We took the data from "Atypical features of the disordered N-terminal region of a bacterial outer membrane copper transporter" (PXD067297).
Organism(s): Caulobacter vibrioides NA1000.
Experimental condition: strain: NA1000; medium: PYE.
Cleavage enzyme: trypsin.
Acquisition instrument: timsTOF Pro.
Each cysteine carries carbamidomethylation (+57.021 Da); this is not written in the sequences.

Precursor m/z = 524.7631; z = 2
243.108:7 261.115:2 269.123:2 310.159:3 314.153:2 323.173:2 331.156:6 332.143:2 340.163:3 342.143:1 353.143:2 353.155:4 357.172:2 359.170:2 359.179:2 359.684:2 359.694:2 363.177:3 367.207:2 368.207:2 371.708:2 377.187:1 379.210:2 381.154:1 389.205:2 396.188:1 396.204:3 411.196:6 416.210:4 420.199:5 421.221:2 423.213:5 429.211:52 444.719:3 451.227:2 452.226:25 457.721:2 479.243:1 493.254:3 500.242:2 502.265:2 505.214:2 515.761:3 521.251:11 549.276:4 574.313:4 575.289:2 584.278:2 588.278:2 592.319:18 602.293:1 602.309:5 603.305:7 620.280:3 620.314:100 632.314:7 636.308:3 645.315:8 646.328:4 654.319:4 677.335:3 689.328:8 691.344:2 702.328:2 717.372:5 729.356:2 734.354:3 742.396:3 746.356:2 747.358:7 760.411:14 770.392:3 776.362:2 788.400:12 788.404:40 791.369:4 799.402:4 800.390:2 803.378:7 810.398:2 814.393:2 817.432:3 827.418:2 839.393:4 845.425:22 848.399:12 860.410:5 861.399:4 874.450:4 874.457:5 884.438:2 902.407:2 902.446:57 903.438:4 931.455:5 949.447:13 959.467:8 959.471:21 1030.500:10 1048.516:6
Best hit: VTGHGPAPAGGGA
Chance of being right: 99%
Other contenders: -
Monoisotopic mass: 1047.5098 Da | Precursor error: +1.8 ppm | Matched intensity: 67% | Bonds covered: 12 of 12 | Species: Caulobacter vibrioides | Specificity: one end was not made by the enzyme | Stretches of unproven order: none
Explained peaks: 261.115: y(4) | 429.211: y(6) | 500.242: y(7) | 654.319: y(9) | 791.369: y(10) | 396.188: y(10)++ | 848.399: y(11) | 949.447: y(12) | 452.226: b(5) | 549.276: b(6) | 620.314: b(7) | 717.372: b(8) | 788.404: b(9) | 845.425: b(10) | 423.213: b(10)++ | 902.446: b(11) | 959.471: b(12) | 243.108: y(4)-H2O | 931.455: y(12)-H2O | 377.187: b(4)-H2O | 602.309: b(7)-H2O | 770.392: b(9)-H2O | 827.418: b(10)-H2O | 884.438: b(11)-H2O | 592.319: a(7) | 760.411: a(9) | 817.432: a(10) | 874.450: a(11) | 515.761: prec-H2O++ | 1048.516: prec | 323.173: int(GPAP) | 340.163: int(PAGGG) | 353.155: int(TGHG) | 363.177: int(HGPA) | 451.227: int(PAPAGG)